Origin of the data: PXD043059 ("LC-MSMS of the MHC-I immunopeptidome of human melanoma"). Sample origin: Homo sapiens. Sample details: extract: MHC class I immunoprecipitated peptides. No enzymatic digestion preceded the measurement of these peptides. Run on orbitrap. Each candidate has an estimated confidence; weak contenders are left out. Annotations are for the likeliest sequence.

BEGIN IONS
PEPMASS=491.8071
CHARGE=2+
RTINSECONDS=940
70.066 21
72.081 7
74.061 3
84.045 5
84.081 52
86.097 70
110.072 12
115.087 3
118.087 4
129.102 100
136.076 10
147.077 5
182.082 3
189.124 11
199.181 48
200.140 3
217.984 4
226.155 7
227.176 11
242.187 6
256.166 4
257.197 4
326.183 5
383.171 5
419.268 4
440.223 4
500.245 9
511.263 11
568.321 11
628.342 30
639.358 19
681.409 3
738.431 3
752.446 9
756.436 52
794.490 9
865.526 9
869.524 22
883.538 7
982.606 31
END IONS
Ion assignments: y1 +V 118.087 | y2 +A 189.124 | y3 +H 326.183 | y5 +SS 500.245 | y6 +K 628.342 | y7 +K 756.436 | y8 +L 869.524 | b2 +IL 227.176 | b4^2+ +KK 242.187 | b7 +SSH 794.490 | b8 +A 865.526 | y7-H2O 738.431 | a2 199.181 | p 982.606 | KK internal 257.197 | SSHA internal 383.171 | KSSH internal 440.223 | imm. V 72.081 | imm. K-NH3 84.081 | imm. L/I 86.097 | imm. H 110.072
Best match: ILKKSSHAV (99%)
Modified residues: none
Calculated monoisotopic mass: 981.5971 Da
Explained intensity: 64%
Bond coverage: 7 of 8
From protein: Ataxin-10 (ATXN10, Q9UBB4)
Protein positions: 53-61
Precursor neutral mass: 981.600 Da
Stretches of unproven order: none